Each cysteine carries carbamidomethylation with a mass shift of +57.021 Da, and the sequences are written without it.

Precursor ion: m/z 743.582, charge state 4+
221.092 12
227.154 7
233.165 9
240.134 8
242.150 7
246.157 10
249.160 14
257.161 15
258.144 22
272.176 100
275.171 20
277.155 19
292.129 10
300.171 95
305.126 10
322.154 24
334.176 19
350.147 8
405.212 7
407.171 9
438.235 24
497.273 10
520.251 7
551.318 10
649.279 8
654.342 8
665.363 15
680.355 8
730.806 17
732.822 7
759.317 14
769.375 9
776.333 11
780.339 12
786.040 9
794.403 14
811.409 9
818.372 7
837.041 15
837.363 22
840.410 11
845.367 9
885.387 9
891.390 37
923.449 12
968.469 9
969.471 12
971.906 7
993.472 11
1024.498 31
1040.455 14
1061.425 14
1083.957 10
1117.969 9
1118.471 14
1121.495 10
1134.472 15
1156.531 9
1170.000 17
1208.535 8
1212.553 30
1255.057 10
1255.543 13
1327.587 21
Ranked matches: {"IWYGIATSHDFESHDGMTEENLYQK": "secure, 99%"}
PTMs: none
Elemental formula: C132H187N33O44S
Matched intensity: 68%
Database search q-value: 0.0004
Fragment ions: y2 (275.171), y3 (438.235), y4 (551.318), y5 (665.363), y6 (794.403), y7 (923.449), y8 (1024.498), y10 (1212.553), y11 (1327.587), y12 2+ (732.822), y13 2+ (776.333), y16 2+ (971.906), y17 2+ (1040.455), y18 2+ (1083.957), y19 2+ (1134.472), y20 2+ (1170.000), y20 3+ (780.339), y22 2+ (1255.057), y22 3+ (837.041), y23 3+ (891.390), b2 (300.171), b4 (520.251), b22 3+ (845.367), y2-H2O (257.161), y2-NH3 (258.144), a2 (272.176), int. YG (221.092), int. GIA (242.150), int. LY-CO (249.160), int. LY (277.155), int. YQ (292.129), int. YGI (334.176), int. LYQ (405.212), int. WYG (407.171)

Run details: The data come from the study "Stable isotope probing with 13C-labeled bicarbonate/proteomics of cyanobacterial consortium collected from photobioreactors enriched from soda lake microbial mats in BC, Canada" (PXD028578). Species of origin: Phormidium sp. OSCR. Conditions of this sample: material: cell pellet; treatment: 13C-bicarbonate (2% 13C); setting: stirred photobioreactor, 16:8 h light:dark. The digesting enzyme was trypsin. Note that the data were acquired on Q Exactive with HCD fragmentation.